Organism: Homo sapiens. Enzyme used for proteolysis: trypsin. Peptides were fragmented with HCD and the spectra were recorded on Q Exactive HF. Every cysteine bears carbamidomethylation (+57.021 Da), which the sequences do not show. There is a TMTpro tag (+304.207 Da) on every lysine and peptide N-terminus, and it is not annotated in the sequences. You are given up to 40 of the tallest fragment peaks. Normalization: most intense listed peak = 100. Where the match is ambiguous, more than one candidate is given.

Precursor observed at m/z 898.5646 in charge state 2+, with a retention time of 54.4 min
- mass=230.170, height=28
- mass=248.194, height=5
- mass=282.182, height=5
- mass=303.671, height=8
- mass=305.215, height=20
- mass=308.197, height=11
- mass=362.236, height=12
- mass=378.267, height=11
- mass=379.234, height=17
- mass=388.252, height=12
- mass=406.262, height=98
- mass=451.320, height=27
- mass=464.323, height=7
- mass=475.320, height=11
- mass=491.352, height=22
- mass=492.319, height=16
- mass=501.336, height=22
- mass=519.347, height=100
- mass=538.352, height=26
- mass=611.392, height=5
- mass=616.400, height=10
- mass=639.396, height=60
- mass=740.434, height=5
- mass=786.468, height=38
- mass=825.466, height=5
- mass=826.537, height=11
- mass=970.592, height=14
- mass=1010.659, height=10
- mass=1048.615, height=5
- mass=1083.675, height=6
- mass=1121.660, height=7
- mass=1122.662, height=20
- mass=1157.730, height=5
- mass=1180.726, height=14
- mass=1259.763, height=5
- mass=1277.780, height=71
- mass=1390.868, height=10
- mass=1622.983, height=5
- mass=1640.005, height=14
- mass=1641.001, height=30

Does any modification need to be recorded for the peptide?
The answer is no.

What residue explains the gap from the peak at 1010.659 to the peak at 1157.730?
Gap 147.071: phenylalanine (F), residue mass 147.068.

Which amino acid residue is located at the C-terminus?
Lysine (K)

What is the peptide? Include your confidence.
TLPPLALFTSK (0.99)

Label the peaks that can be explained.
519.347 [b2]; 406.262 [b1]; 1277.780 [y9]; 639.396 [y3]; 786.468 [y4]; 451.320 [y1]; 538.352 [y2]; 491.352 [a2]; 501.336 [b2-H2O]; 305.215 [whole tag]; 379.234 [int(PPLA)]; 492.319 [int(PPLAL)]; 1180.726 [y8]; 970.592 [y6]; 308.197 [int(LPP)]; 378.267 [a1]; 826.537 [b5]; 1010.659 [b7]; 1390.868 [y10]; 616.400 [b3]; 1083.675 [y7]; 1259.763 [y9-H2O]; 282.182 [int(PLA)]; 1157.730 [b8]